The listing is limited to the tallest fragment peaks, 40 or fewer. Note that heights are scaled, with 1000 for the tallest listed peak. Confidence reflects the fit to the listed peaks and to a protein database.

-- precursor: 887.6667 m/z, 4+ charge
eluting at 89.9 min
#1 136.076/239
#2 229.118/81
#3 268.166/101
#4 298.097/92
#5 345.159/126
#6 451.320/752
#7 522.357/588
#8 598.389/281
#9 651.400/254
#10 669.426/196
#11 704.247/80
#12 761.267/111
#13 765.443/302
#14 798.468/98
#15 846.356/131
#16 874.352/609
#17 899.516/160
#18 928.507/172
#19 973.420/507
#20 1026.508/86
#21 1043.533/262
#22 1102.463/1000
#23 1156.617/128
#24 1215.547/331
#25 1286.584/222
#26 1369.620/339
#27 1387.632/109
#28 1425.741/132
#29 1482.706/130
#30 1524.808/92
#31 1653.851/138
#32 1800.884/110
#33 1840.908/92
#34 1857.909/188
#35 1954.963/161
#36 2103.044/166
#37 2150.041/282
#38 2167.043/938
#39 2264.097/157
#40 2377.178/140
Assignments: [(451.320, "y1 +K[TMTpro]"), (522.357, "y2 +A"), (651.400, "y3 +E"), (765.443, "y4 +N"), (928.507, "y5 +Y"), (1043.533, "y6 +D"), (1156.617, "y7 +L"), (298.097, "b2 +C[Carbamidomethyl]H"), (704.247, "b5 +QYD"), (761.267, "b6 +G"), (874.352, "b7 +L"), (973.420, "b8 +V"), (1102.463, "b9 +E"), (1215.547, "b10 +L"), (1286.584, "b11 +A"), (1387.632, "b12 +T"), (1026.508, "y6-NH3"), (1369.620, "b12-H2O"), (1482.706, "b13-H2O"), (846.356, "a7"), (229.118, "int VE"), (345.159, "int IC[Carbamidomethyl]A"), (136.076, "Imm-Y")]
Peptide call: C[Carbamidomethyl]HQYDGLVELATIC[Carbamidomethyl]ALC[Carbamidomethyl]NDSALDYNEAK[TMTpro] [0.99]
Formula: C144[13C]7H236N38[15N]2O52S3
Calculated monoisotopic mass: 3546.6390 Da
Error: -0.4 ppm
Intensity explained: 66%
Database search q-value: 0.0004
Observed mass: 3546.638 Da
Order not fixed by the main ion series: C1-H2, Q3-D5, I13-A21

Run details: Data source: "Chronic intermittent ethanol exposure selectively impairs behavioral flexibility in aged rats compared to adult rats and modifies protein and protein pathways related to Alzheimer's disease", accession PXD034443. In terms of species, the sample is from Rattus norvegicus. Sample conditions: material: hippocampus; time: young adult (8 weeks old at start); tmt mix: ethanol gavage and water gavage rats; fraction: 16. The digesting enzyme was trypsin. The experiment used Q Exactive HF as its mass spectrometer.